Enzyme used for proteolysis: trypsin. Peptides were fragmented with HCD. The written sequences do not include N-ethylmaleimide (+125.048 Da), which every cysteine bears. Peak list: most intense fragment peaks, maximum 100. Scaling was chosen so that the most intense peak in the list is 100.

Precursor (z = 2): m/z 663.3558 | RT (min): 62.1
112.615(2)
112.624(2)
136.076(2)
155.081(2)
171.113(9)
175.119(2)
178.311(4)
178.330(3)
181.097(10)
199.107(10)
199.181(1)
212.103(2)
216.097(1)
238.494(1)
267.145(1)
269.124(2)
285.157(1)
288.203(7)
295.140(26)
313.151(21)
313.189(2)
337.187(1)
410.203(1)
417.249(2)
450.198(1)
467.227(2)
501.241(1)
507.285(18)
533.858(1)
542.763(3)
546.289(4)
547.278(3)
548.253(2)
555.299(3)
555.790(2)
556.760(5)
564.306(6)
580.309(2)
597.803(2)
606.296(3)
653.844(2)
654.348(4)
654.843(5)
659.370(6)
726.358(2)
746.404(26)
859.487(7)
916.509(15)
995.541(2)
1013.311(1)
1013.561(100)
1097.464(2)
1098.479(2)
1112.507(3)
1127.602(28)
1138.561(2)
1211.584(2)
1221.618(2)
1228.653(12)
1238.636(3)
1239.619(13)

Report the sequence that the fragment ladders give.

The precursor m/z of 663.3558 at charge 2+ translates to a neutral mass of 1324.697 Da.

y-ion series, C-terminus onward, starting at 19.018 (water plus a proton):
y1 175.119: +156.101 = R
y2 288.203: +113.084 = L/I
y3 417.249: +129.046 = E
y4 546.289: +129.040 = E
y5 659.370: +113.081 = L/I
y6 746.404: +87.034 = S
y7 859.487: +113.083 = L/I
y8 916.509: +57.022 = G
y9 1013.561: +97.052 = P
y10 1127.602: +114.041 = N
y11 1228.653: +101.051 = T
Gap between the last y ion and the whole peptide (MH+): 97.05 = P

b series from the N-terminal end, starting value H+ (1.007):
b2 199.107: +198.100 = a gap that fits P + T (order open)
b3 313.151: +114.044 = N
b4 410.203: +97.052 = P
b5 467.227: +57.024 = G
b6 580.309: +113.082 = L/I

Matched peptide: PTNPGISLEELR. Calculated mass: 1324.699 Da. The ladders do not distinguish L from I.

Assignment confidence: high
Peak identities:
- 175.119: y1
- 288.203: y2
- 417.249: y3
- 546.289: y4
- 659.370: y5
- 746.404: y6
- 859.487: y7
- 916.509: y8
- 1013.561: y9
- 507.285: y9(2+)
- 1127.602: y10
- 564.306: y10(2+)
- 1228.653: y11
- 199.107: b2
- 313.151: b3
- 410.203: b4
- 467.227: b5
- 580.309: b6
- 555.299: y10-18(2+)
- 555.790: y10-17(2+)
- 181.097: b2-18
- 295.140: b3-18
- 450.198: b5-17
- 171.113: a2
- 285.157: a3
- 654.348: precursor-18(2+)
- 654.843: precursor-17(2+)
- 155.081: internal PG
- 212.103: internal NP
- 216.097: internal TN
- 269.124: internal NPG